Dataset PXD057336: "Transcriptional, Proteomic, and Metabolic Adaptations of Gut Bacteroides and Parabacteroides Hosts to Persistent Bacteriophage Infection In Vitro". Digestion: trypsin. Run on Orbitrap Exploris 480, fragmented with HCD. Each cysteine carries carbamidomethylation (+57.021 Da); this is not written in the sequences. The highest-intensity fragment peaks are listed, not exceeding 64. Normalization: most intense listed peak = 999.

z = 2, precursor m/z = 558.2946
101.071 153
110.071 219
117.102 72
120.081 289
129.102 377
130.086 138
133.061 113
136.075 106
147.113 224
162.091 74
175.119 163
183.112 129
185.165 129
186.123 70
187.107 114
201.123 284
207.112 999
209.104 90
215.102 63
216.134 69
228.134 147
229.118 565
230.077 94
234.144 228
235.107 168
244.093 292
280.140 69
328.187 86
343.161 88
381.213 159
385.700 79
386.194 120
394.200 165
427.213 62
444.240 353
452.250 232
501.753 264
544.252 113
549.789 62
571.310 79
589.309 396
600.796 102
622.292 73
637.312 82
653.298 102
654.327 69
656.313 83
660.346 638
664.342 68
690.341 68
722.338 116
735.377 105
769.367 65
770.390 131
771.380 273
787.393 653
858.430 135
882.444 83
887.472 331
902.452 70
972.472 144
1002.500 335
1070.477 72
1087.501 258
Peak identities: {"y1 +K": 147.113, "y2 +S": 234.144, "y3 +F": 381.213, "y4 +A": 452.250, "y5 +H": 589.309, "y6 +A": 660.346, "y8 +VQ": 887.472, "y8(2+)": 444.240, "y9 +D": 1002.500, "y9(2+)": 501.753, "b2 +LD": 229.118, "b3 +V": 328.187, "b6 +QAH": 664.342, "b7 +A": 735.377, "b8 +F": 882.444, "y1-H2O": 129.102, "y1-NH3": 130.086, "y2-H2O": 216.134, "y7-H2O": 770.390, "y7-NH3": 771.380, "y7-H2O(2+)": 385.700, "y7-NH3(2+)": 386.194, "a2": 201.123, "int DV-CO": 187.107, "int FS-CO": 207.112, "int AH": 209.104, "int DV": 215.102, "int VQ": 228.134, "int FS": 235.107, "int AHA": 280.140, "int DVQ": 343.161, "imm(Q)": 101.071, "imm(H)": 110.071, "imm(F)": 120.081}
Top hit: LDVQAHAFSK
Assignment confidence: 99%
Next best: none in contention
Mods: none; Calculated monoisotopic mass: 1114.5771 Da; Mass error: -2.2 ppm; Share of listed intensity explained: 68%; Backbone bonds with an ion: 9 of 9; From protein: Large ribosomal subunit protein uL15 (rplO, A0A139L2T5); Residues: 123-132; Organism: Bacteroides intestinalis; Neutral mass: 1114.575 Da